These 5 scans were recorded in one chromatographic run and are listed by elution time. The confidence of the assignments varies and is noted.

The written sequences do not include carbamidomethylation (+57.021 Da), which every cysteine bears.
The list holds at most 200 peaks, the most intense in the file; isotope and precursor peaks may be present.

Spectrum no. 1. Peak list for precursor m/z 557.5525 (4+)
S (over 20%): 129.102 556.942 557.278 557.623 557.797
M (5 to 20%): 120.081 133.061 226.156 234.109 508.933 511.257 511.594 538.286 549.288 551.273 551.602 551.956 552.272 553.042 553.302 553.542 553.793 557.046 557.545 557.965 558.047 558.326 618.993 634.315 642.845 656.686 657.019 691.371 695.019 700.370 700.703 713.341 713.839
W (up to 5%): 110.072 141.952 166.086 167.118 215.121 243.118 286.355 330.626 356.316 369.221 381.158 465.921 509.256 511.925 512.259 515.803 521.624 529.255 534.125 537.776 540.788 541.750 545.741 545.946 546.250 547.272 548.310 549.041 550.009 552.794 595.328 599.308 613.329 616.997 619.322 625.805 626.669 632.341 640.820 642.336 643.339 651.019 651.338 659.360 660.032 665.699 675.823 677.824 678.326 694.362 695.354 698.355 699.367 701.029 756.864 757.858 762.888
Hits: no peptide assigned
Precursor neutral mass: 2226.181 Da

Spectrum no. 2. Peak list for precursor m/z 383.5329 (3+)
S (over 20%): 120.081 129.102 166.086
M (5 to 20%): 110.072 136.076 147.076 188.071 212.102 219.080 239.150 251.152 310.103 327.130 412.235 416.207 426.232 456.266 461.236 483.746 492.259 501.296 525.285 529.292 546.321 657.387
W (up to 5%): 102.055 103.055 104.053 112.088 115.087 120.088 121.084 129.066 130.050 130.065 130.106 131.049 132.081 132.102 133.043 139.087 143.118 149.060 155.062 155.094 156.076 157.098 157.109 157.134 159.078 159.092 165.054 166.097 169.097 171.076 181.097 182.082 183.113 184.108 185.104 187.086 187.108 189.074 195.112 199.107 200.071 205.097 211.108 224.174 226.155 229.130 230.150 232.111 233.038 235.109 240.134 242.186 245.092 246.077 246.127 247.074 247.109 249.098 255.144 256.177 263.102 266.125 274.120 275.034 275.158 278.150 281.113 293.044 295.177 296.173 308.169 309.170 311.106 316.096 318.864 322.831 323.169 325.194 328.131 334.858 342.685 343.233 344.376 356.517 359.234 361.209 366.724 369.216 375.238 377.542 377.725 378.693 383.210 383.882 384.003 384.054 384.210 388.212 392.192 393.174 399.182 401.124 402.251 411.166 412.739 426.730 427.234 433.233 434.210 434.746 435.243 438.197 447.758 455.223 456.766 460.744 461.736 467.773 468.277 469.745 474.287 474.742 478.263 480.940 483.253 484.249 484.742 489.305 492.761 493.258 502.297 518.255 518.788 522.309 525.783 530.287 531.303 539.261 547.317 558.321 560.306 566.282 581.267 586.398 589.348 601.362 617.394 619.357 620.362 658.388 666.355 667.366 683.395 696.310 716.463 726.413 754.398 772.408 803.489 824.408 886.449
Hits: {"VRCIKPNDF": "95%"}
Molecular formula: C50H81N15O14S | Share of listed intensity explained: 46% | Backbone bonds with an ion: 7 of 8 | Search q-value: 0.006 | Precursor neutral mass: 1147.577 Da
What each peak is: 166.086: y1; 281.113: y2; 256.177: b2; 416.207: b3; 529.292: b4; 657.387: b5; 377.725: b6(2+); 434.746: b7(2+); 492.259: b8(2+); 263.102: y2-18; 239.150: b2-17; 120.081: b2-17(2+); 399.182: b3-17; 426.232: b7-17(2+); 483.253: b8-18(2+); 483.746: b8-17(2+); 388.212: a3; 501.296: a4; 184.108: PN-28 internal; 212.102: PN internal; 226.155: KP internal; 242.186: IK internal; 246.127: CI-28 internal; 274.120: CI internal; 327.130: PND internal; 455.223: KPND internal; 558.321: RCIK internal; 112.088: Imm-R-17; 133.043: Imm-C(cam); 328.131: PND internal+i; 426.730: b7-17(2+)+i; 427.234: b7-17(2+)+2i; 484.249: b8-17(2+)+i; 492.761: b8(2+)+i; 493.258: b8(2+)+2i; 502.297: a4+i; 658.388: b5+i

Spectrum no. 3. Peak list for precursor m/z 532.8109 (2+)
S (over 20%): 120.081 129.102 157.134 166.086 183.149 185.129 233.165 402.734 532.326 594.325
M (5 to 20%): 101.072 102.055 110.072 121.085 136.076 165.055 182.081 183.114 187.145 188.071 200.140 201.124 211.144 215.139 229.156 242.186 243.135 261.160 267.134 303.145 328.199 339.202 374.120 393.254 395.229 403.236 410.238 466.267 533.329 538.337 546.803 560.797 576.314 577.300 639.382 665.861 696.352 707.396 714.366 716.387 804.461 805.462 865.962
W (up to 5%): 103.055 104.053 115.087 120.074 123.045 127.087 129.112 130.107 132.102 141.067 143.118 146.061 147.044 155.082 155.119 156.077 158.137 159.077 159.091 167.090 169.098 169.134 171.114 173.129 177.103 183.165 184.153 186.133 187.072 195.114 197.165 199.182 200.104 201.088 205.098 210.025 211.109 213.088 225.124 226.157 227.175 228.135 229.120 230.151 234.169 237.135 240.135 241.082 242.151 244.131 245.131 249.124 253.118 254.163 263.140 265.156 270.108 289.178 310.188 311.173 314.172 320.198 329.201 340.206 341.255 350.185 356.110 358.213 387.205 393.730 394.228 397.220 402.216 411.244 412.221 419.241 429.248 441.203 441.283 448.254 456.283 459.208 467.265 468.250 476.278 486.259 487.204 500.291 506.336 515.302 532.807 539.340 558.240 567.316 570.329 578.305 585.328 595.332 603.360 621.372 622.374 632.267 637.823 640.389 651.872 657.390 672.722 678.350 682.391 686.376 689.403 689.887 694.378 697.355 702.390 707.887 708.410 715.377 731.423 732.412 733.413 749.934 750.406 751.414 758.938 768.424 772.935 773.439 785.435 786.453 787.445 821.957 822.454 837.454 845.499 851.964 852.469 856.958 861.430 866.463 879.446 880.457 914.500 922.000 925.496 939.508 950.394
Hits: {"LFPIQAKTF": "99%"}
Molecular formula: C53H81N11O12 | Share of listed intensity explained: 36% | Backbone bonds with an ion: 7 of 8 | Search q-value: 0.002 | Precursor neutral mass: 1063.607 Da
What each peak is: 166.086: y1; 267.134: y2; 395.229: y3; 466.267: y4; 594.325: y5; 804.461: y7; 402.734: y7(2+); 261.160: b2; 358.213: b3; 249.124: y2-18; 448.254: y4-18; 225.124: y4-17(2+); 576.314: y5-18; 577.300: y5-17; 689.403: y6-18; 786.453: y7-18; 393.730: y7-18(2+); 233.165: a2; 532.807: precursor(2+); 328.199: QAK internal; 339.202: PIQ internal; 410.238: PIQA internal; 429.248: QAKT internal; 441.283: IQAK internal; 538.337: PIQAK internal; 639.382: PIQAKT internal; 101.072: Imm-Q; 120.081: Imm-F; 121.085: Imm-F+i; 167.090: y1+i; 234.169: a2+i; 329.201: QAK internal+i; 340.206: PIQ internal+i; 394.228: y7-18(2+)+i; 403.236: y7(2+)+i; 411.244: PIQA internal+i; 539.340: PIQAK internal+i; 578.305: y5-17+i; 595.332: y5+i; 640.389: PIQAKT internal+i; 805.462: y7+i

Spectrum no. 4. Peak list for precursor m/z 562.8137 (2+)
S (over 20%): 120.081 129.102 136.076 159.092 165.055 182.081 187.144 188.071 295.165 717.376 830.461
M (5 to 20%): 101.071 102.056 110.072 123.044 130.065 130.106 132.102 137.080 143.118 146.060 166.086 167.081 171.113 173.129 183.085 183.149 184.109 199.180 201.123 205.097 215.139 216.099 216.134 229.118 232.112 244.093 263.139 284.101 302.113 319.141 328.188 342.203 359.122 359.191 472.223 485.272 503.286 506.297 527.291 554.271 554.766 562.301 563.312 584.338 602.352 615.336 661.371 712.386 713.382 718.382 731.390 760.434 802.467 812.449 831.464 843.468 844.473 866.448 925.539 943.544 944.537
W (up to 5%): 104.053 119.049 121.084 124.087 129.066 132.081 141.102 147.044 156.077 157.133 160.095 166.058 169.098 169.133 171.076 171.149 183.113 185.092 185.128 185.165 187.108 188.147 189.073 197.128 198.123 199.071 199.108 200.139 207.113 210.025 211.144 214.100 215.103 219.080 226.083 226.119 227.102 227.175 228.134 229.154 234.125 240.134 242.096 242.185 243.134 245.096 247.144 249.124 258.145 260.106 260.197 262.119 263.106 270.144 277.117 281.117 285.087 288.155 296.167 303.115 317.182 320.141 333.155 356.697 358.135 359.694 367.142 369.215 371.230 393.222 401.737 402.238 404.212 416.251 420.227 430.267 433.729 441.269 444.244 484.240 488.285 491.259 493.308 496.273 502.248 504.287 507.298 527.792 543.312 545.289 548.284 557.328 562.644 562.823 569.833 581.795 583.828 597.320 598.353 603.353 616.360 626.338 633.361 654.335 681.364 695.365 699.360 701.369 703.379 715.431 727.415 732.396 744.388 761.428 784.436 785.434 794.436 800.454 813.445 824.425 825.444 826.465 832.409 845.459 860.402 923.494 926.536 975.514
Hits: {"SKTSVVDLLY": "95%"}
Molecular formula: C51H85N11O17 | Share of listed intensity explained: 31% | Backbone bonds with an ion: 8 of 9 | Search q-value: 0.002 | Precursor neutral mass: 1123.613 Da
What each peak is: 182.081: y1; 295.165: y2; 216.134: b2; 317.182: b3; 404.212: b4; 503.286: b5; 602.352: b6; 717.376: b7; 359.191: b7(2+); 830.461: b8; 943.544: b9; 198.123: b2-18; 199.108: b2-17; 485.272: b5-18; 584.338: b6-18; 699.360: b7-18; 812.449: b8-18; 925.539: b9-18; 802.467: a8; 270.144: TSV-18 internal; 288.155: TSV internal; 328.188: VDL internal; 342.203: DLL internal; 416.251: KTSV internal; 441.269: VDLL internal; 136.076: Imm-Y; 137.080: Imm-Y+i; 183.085: y1+i; 296.167: y2+i; 359.694: b7(2+)+i; 504.287: b5+i; 603.353: b6+i; 718.382: b7+i; 831.464: b8+i; 926.536: b9-18+i

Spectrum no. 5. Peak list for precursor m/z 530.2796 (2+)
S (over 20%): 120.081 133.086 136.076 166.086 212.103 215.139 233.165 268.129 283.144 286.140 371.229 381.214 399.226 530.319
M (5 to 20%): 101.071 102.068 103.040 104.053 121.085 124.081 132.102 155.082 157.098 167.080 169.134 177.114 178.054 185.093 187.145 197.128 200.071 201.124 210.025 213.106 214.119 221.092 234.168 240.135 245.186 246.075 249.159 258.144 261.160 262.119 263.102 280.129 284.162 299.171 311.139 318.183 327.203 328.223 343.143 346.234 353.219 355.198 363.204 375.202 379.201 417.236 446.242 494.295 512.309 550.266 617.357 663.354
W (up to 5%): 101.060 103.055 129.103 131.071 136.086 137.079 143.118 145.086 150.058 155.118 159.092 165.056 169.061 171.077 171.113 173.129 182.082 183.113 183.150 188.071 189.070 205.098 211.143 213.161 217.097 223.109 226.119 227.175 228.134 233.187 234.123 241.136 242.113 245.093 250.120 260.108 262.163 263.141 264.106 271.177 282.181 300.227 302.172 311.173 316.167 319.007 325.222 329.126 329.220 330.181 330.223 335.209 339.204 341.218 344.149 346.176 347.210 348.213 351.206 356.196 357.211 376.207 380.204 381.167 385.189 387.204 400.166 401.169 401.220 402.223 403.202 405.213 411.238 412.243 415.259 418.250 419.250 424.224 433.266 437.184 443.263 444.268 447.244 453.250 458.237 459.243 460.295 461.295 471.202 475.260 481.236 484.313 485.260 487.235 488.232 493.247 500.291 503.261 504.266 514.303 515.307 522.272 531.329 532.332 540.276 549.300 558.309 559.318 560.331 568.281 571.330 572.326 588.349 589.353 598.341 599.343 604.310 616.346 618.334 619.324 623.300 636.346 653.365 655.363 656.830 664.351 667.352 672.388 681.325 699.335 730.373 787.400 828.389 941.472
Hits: {"YFLGSIVNF": "95%"}
Molecular formula: C53H74N10O13 | Share of listed intensity explained: 26% | Backbone bonds with an ion: 6 of 8 | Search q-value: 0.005 | Precursor neutral mass: 1058.545 Da
What each peak is: 166.086: y1; 280.129: y2; 379.201: y3; 636.346: y6; 311.139: b2; 424.224: b3; 568.281: b5; 262.119: y2-18; 263.102: y2-17; 475.260: y4-17; 618.334: y6-18; 619.324: y6-17; 550.266: b5-18; 663.354: b6-18; 283.144: a2; 240.135: LGS-18 internal; 258.144: LGS internal; 318.183: FLG internal; 327.203: IVN internal; 371.229: LGSI internal; 405.213: FLGS internal; 120.081: Imm-F; 136.076: Imm-Y; 121.085: Imm-F+i; 137.079: Imm-Y+i; 241.136: LGS-18 internal+i; 264.106: y2-17+i; 380.204: y3+i

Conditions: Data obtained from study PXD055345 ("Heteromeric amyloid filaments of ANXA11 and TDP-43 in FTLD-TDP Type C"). The sample under study is from Homo sapiens. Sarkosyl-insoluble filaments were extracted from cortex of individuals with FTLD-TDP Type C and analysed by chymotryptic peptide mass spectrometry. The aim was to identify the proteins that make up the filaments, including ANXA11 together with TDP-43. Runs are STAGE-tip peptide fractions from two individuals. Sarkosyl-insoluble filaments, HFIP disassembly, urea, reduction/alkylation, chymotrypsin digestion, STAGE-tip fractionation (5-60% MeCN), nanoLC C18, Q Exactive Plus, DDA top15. Protease used: chymotrypsin. Tandem mass spectra were obtained on Q Exactive Plus by means of HCD fragmentation.